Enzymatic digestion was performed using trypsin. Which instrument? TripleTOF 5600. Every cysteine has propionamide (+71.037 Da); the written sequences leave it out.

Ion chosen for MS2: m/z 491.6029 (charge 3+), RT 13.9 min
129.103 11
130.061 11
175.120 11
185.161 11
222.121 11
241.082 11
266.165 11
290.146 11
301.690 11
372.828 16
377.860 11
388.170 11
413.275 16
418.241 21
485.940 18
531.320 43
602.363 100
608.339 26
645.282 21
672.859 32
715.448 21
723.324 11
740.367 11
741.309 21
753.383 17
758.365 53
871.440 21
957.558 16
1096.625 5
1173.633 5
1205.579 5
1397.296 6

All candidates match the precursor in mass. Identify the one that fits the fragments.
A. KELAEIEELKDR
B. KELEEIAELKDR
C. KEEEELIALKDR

Option C: KEEEELIALKDR. How many b and y ions does each candidate match? 7 for A, 7 for B and 14 for C.

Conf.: 99%
Peak identities:
m/z 175.12: y1
m/z 290.15: y2
m/z 418.24: y3
m/z 531.32: y4
m/z 266.17: y4++
m/z 602.36: y5
m/z 301.69: y5++
m/z 715.45: y6
m/z 957.56: y8
m/z 608.34: y10++
m/z 672.86: y11++
m/z 645.28: b5
m/z 758.37: b6
m/z 871.44: b7